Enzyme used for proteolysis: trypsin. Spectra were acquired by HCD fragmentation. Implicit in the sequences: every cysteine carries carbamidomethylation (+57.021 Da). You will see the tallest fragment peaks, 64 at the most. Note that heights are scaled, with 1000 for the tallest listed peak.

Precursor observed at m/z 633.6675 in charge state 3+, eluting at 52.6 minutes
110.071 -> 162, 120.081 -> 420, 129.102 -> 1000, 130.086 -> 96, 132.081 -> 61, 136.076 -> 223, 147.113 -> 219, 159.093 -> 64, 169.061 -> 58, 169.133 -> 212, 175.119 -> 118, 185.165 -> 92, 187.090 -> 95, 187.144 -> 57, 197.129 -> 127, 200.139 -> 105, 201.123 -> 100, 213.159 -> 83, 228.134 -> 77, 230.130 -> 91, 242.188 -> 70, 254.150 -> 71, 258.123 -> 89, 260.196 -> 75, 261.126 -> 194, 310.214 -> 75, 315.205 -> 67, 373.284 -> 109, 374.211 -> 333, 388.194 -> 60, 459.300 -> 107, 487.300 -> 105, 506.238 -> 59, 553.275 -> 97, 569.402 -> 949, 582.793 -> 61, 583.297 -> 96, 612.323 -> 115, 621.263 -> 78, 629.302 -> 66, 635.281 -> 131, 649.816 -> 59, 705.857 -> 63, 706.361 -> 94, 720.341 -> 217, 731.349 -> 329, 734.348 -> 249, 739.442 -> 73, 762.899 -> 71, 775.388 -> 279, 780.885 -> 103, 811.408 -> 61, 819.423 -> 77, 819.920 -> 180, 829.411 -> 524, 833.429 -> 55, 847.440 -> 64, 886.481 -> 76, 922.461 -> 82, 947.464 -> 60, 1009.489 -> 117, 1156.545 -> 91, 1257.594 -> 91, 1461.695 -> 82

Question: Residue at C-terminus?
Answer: K (lysine).

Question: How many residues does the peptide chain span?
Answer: The peptide is 16 residues long.

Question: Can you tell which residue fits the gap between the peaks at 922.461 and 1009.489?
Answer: The interval measures 87.028 and matches serine (S), residue mass 87.032.

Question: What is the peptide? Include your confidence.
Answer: KLPVGFTFSFPCRQSK (very high, 99%)

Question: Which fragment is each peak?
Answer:
147.11,y1
775.39,y6
388.19,y6++
922.46,y7
1009.49,y8
1156.55,y9
1257.59,y10
629.30,y10++
1461.70,y12
731.35,y12++
780.89,y13++
829.41,y14++
553.28,y14+++
242.19,b2
833.43,b14++
129.10,y1-H2O
130.09,y1-NH3
254.15,int(PVG)
310.21,int(LPV)
120.08,imm(F)